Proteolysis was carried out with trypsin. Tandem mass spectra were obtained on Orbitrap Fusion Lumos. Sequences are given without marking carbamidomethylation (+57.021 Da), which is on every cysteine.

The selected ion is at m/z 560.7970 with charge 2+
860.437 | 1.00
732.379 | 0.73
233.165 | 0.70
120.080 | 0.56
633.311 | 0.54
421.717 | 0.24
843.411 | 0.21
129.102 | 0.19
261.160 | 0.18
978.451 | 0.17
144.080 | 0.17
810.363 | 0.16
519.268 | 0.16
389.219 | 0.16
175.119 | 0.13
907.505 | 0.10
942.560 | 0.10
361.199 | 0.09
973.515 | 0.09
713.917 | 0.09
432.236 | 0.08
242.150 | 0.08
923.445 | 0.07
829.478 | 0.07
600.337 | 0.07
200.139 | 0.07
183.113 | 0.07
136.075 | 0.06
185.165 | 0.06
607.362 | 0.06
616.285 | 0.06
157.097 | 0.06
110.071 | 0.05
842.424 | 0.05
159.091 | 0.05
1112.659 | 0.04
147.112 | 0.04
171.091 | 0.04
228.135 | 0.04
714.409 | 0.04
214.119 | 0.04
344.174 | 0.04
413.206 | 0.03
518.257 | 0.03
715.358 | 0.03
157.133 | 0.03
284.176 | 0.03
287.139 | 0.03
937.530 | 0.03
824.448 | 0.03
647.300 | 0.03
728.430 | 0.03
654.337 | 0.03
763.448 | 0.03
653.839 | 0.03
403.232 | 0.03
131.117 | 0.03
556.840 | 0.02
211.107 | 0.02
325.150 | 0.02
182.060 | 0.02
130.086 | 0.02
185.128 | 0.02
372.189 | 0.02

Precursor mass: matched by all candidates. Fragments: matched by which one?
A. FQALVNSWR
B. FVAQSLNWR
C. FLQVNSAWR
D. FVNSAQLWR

C: FLQVNSAWR.

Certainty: 99%
Fragment ions:
  175.119 y1
  361.199 y2
  432.236 y3
  519.268 y4
  633.311 y5
  732.379 y6
  860.437 y7
  973.515 y8
  261.160 b2
  389.219 b3
  344.174 y2-17
  616.285 y5-17
  715.358 y6-17
  842.424 y7-18
  843.411 y7-17
  421.717 y7-18^2+
  372.189 b3-17
  233.165 a2
  200.139 internal QV-28
  214.119 internal VN
  228.135 internal QV
  242.150 internal LQ
  120.080 imm(F)
  159.091 imm(W)
Apparently also in the isolation window: GVVGGVTGIITKPVEGAK/3 at m/z 561.33, with y1 147.112, b2 157.097, y6 600.337, y7 728.430, y8 829.478, y9 942.560